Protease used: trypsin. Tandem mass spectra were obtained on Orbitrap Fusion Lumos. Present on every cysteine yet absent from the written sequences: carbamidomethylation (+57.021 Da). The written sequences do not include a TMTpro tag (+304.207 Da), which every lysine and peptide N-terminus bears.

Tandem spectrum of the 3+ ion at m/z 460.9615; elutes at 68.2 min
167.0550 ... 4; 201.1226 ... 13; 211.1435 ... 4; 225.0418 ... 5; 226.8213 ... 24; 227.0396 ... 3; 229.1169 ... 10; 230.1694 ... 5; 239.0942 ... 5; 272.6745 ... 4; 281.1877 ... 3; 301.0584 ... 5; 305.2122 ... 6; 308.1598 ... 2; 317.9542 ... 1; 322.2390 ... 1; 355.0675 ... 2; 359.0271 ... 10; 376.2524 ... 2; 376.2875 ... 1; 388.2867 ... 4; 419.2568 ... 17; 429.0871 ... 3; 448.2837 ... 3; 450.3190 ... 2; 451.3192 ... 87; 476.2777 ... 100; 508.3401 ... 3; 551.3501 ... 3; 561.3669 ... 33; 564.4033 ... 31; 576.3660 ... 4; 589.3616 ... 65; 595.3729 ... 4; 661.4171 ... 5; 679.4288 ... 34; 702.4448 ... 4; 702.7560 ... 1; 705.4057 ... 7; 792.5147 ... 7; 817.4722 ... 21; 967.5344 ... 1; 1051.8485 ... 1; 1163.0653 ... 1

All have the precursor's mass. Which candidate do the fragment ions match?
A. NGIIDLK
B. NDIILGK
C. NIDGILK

Option A. Matches (b and y ions) = 9 for A, 3 for B and 4 for C.

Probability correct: 0.98
Peak labels: 201.1226: ID-CO internal, 229.1169: ID internal, 305.2122: whole tag, 419.2568: b(1), 448.2837: a(2), 451.3192: y(1), 476.2777: b(2), 561.3669: a(3), 564.4033: y(2), 589.3616: b(3), 661.4171: y(3)-H2O, 679.4288: y(3), 702.4448: b(4), 792.5147: y(4), 817.4722: b(5)